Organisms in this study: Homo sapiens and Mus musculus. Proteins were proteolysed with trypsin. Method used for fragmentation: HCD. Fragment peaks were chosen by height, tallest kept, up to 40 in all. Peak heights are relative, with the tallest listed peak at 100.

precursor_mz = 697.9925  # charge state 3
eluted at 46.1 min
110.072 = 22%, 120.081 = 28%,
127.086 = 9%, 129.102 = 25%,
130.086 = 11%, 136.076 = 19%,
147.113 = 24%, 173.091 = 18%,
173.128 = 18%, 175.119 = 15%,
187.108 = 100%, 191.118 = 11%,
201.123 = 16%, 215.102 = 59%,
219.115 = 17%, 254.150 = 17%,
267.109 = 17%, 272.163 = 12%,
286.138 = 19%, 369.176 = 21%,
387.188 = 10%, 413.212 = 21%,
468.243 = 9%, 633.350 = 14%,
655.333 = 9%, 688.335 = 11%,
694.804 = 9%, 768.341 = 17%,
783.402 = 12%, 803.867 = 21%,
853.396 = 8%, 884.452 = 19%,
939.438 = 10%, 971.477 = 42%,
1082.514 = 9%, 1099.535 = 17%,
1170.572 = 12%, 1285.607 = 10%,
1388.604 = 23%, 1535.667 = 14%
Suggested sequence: DVATVAFCDAQSTQEIHEK
Confidence in the match: 99%
Other candidates: none
Monoisotopic mass: 2090.9579 Da; Mass error: -1.1 ppm; Intensity explained: 84%; Bond coverage: 15 of 18; Precursor neutral mass: 2090.956 Da
Fragment annotation:
y1 147.113
y3 413.212
y5 655.333
y6 783.402
y7 884.452
y8 971.477
y9 1099.535
y10 1170.572
y11 1285.607
y12 1388.604
y12(2+) 694.804
y13 1535.667
y13(2+) 768.341
y14(2+) 803.867
y15(2+) 853.396
y17(2+) 939.438
b2 215.102
b3 286.138
b4 387.188
y1-18 129.102
y1-17 130.086
y9-17 1082.514
b4-18 369.176
b5-18 468.243
a2 187.108
int AT 173.091
int TV-28 173.128
int TV 201.123
int HE 267.109
immonium H 110.072
immonium F 120.081